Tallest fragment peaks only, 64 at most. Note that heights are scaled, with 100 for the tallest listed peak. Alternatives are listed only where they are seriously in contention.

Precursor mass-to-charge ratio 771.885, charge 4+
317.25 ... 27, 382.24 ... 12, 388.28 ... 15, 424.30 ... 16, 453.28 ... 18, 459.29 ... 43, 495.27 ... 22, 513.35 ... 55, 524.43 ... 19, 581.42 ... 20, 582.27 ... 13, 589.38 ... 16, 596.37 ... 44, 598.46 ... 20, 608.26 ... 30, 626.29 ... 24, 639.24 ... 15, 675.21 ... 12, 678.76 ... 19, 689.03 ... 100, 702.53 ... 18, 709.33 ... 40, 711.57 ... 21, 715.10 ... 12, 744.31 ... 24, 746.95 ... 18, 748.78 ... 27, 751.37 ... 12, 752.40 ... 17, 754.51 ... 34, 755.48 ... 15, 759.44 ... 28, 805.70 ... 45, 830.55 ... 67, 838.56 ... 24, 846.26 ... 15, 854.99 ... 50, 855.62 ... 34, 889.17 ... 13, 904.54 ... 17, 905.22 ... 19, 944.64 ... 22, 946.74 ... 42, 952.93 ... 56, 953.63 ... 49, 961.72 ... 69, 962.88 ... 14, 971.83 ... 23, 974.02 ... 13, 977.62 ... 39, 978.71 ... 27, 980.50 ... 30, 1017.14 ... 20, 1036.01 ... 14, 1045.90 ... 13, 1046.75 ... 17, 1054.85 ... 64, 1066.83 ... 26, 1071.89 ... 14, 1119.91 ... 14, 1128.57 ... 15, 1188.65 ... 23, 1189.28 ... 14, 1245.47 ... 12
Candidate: [+57.0215]-RPDYIGAFWNVVNWEKVDELYNATK
Reliability: 0.45
Alternative assignments: RPD[+57.0215]YIGAFWNVVNWEKVDELYNATK (prob. 0.15)
Observed mass: 3083.511 Da
Peak labels (best match):
589.38 → b4
596.37 → y5
678.76 → b16^3
689.03 → b11^2
702.53 → b5
709.33 → y6
748.78 → y12^2
759.44 → b6
805.70 → y13^2
830.55 → b7
838.56 → y7
854.99 → y14^2
904.54 → y15^2
946.74 → b23^3
952.93 → b15^2
953.63 → y8
961.72 → y16^2
977.62 → b8
978.71 → b8 iso1
980.50 → b24^3
1017.14 → b16^2
1054.85 → y17^2
1066.83 → b17^2
1188.65 → b19^2
1245.47 → b20^2

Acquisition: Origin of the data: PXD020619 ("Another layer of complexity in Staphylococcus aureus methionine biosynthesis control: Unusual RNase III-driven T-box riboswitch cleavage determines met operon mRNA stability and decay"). Taxonomy: Staphylococcus aureus subsp. aureus str. Newman. Sample conditions: strain: Newman; material: cells; medium: chemically defined medium without methionine; treatment: methionine addition after methionine deprivation; dose: 10 mM methionine; time: 240 min after methionine addition; method: Orbitrap Elite, label-free. For digestion, trypsin was used. Which fragmentation method? CID. Fragment masses are of low resolution, good to about 0.5 m/z.